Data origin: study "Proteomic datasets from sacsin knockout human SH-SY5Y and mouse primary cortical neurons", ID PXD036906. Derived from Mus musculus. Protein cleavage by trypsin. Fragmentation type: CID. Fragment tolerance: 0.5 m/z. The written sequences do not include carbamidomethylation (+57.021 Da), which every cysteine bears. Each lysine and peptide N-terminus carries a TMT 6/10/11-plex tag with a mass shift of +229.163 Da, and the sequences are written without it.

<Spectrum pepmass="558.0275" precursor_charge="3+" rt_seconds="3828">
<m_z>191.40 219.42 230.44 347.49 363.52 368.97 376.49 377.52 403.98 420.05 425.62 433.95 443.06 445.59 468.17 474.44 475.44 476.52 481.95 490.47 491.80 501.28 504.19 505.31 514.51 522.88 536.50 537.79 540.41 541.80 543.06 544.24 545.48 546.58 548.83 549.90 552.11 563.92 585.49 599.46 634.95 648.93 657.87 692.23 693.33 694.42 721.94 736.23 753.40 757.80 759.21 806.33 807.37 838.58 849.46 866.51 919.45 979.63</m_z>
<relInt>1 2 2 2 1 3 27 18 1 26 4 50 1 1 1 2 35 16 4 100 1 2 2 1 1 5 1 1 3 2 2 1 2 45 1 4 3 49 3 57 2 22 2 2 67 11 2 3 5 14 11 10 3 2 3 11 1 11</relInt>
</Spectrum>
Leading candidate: RGPVNIIFAVK 0.99
Modified residues: only the fixed ones
Monoisotopic mass: 1671.0601 Da
Precursor mass error: +0.3 ppm
Share of listed intensity explained: 77%
Cleavages seen: 7 of 10
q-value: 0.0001
Measured neutral mass: 1671.061 Da
Residues the ladder does not order: R1-P3, V4-N5
Fragment assignments: 347.49 y4++, 376.49 y1, 433.95 b6++, 475.44 y2, 490.47 b7++, 540.41 b3, 546.58 y3, 552.11 p-H2O+++, 563.92 b8++, 599.46 b9++, 648.93 b10++, 693.33 y4, 694.42 y4 M+1, 753.40 b5, 806.33 y5, 807.37 y5 M+1, 849.46 b6-NH3, 866.51 b6, 979.63 b7